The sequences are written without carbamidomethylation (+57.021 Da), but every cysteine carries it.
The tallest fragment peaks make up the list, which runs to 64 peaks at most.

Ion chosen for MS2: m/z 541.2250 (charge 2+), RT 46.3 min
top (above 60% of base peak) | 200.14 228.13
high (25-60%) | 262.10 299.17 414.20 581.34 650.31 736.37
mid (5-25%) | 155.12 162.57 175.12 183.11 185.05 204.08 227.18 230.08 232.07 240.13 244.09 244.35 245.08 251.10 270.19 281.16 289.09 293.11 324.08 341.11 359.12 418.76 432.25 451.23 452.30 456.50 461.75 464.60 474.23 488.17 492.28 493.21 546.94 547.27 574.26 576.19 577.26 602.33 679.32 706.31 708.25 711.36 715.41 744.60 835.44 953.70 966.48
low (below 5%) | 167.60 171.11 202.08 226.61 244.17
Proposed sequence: NLADYENDQ
Estimated confidence: 99%
Other contenders: -
PTMs: none
Mass error: -0.5 ppm
Matched intensity: 38%
Bonds covered: 5 of 8
Protein: Cytochrome b-c1 complex subunit 8 (LOC113081211, A0A6P6NJ02)
Residues whose order the peaks leave open: N1-L2, E6-N7, D8-Q9
Fragment assignments: a2 (200.14); b2 (228.13); y2-18 (244.09); y2-17 (245.08); y2 (262.10); b3-18 (281.16); b3 (299.17); y3-17 (359.12); b4 (414.20); y4-17 (488.17); b5 (577.26)

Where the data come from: This one is from Carassius carassius. Recorded for this sample: material: brain; extract: phosphopeptides (TiO2 enrichment). Digestion was done with trypsin. MS used: Q Exactive.